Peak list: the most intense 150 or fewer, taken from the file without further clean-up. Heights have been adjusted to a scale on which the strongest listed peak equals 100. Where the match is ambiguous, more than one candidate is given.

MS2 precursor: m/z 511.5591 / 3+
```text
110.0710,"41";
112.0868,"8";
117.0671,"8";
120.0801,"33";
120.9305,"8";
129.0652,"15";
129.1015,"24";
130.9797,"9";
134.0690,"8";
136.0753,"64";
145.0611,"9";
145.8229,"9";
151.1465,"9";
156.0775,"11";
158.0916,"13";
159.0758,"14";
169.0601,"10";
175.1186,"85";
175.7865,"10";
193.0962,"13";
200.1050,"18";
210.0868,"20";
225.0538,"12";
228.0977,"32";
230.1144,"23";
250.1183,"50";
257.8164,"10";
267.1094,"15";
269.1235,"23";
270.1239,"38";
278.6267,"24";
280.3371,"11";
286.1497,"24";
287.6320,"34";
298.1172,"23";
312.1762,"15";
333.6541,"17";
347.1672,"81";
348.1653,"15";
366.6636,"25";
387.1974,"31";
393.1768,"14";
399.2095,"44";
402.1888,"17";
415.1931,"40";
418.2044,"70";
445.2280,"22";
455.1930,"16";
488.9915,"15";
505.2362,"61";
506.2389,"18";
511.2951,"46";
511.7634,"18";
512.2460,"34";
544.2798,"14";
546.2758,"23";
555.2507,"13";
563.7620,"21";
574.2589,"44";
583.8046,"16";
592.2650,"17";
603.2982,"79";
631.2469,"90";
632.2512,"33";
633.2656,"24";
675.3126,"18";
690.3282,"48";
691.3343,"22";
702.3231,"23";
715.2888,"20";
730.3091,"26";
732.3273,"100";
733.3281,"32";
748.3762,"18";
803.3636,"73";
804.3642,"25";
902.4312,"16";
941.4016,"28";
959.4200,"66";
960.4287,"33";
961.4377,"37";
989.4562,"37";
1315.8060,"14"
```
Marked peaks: 175.1186 [y1], 312.1762 [y2], 399.2095 [y3], 200.1050 [y3^2+], 546.2758 [y4], 603.2982 [y5], 690.3282 [y6], 989.4562 [y9], 563.7620 [y10^2+], 715.2888 [b6], 158.0916 [y1-NH3], 555.2507 [y10-NH3^2+], 250.1183 [a2], 110.0710 [imm. H], 112.0868 [imm. R-NH3], 120.0801 [imm. F], 136.0753 [imm. Y], 691.3343 [y6 M+1]
Top hit: NYEHGNQSGFSHR
How sure: almost certain
Mods: none | Molecular formula: C64H89N23O22 | Calculated monoisotopic mass: 1531.6553 Da | Explained intensity: 27% | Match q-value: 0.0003 | Observed mass: 1531.655 Da | Residues whose order the peaks leave open: N1-E3, G5-N6

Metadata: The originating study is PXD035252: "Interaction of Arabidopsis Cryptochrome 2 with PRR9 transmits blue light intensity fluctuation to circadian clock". Source organism: Arabidopsis thaliana. The sample: genotype: PRR9:PRR9-GFP transgenic; material: seedlings; treatment: blue light 40 µmol m-2 s-1; time: 5 h blue light from ZT0 (ZT5); medium: MS medium with 3% sucrose; extract: GFP-Trap immunoprecipitation of PRR9-GFP, on-bead trypsin digest. enzyme=trypsin. These are HCD spectra acquired on Orbitrap Fusion Lumos.